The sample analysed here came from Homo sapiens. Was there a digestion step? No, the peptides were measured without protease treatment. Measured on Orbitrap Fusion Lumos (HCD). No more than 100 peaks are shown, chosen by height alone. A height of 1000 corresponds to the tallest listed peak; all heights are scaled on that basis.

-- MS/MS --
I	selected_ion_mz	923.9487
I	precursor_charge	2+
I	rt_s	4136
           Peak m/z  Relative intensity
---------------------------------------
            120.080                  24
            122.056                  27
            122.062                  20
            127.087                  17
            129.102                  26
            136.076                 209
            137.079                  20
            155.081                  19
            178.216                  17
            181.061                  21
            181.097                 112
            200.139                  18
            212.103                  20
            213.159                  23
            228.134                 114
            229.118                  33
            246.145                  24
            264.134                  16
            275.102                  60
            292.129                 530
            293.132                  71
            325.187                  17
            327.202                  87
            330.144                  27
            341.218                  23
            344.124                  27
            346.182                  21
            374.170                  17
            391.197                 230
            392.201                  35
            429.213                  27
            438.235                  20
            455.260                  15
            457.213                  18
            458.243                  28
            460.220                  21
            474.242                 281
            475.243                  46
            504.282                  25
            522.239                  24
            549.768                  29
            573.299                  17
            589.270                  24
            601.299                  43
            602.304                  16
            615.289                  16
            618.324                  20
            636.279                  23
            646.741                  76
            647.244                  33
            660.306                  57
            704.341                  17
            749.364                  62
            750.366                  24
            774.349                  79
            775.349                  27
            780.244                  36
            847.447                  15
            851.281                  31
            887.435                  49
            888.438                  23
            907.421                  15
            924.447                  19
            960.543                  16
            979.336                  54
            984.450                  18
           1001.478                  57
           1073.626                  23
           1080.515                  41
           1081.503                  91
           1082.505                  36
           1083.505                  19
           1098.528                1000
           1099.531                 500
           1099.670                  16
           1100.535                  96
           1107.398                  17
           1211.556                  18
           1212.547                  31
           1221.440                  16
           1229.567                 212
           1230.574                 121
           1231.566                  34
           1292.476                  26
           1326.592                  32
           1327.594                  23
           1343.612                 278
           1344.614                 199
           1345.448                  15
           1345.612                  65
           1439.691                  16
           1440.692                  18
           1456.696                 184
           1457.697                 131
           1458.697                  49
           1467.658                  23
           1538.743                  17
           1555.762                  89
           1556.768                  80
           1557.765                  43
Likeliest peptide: YQVLNMPNLNADQRNG (confidence 99%)
Matched intensity: 85%; Bonds covered: 12 of 15; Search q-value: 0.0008; From protein: Immunoglobulin G-binding protein A (spa, P38507); Residues: 48-63; Taxon: Staphylococcus aureus; Residues the ladder does not order: Y1-Q2, R14-G16
Assignments: 1098.53 [y10], 292.13 [b2], 1099.53 [y10 13C], 474.24 [y4], 1343.61 [y12], 391.20 [b3], 1229.57 [y11], 136.08 [immonium Y], 1344.61 [y12 13C], 1456.70 [y13], 1457.70 [y13 13C], 1230.57 [y11 13C], 228.13 [int(QV)], 1100.54 [y10 13C2], 1081.50 [y10-NH3], 1555.76 [y14], 327.20 [int(VLN)], 1556.77 [y14 13C], 774.35 [y7], 293.13 [b2 13C], 1345.61 [y12 13C2], 749.36 [b6], 275.10 [b2-NH3], 660.31 [y6], 1001.48 [y9], 1458.70 [y13 13C2], 887.44 [y8], 475.24 [y4 13C], 1557.77 [y14 13C2], 601.30 [b5-NH3], 1080.52 [y10-H2O], 1082.51 [y10-NH3 13C], 392.20 [b3 13C], 1326.59 [y12-NH3], 1212.55 [y11-NH3], 549.77 [y10^2], 458.24 [int(VLNM)], 775.35 [y7 13C], 504.28 [b4], 750.37 [b6 13C], 589.27 [y5], 1327.59 [y12-NH3 13C], 213.16 [int(VL)], 341.22 [int(QVL)], 888.44 [y8 13C], 346.18 [y3], 618.32 [b5], 212.10 [int(PN)], 137.08 [immonium Y 13C], 1083.51 [y10-NH3 13C2], 457.21 [y4-NH3], 200.14 [int(QV-CO)], 1211.56 [y11-H2O], 984.45 [y9-NH3], 374.17 [b3-NH3], 325.19 [int(PNL)], 1538.74 [y14-NH3], 264.13 [a2], 615.29 [y11^2], 602.30 [b5-NH3 13C], 455.26 [int(QVLN)]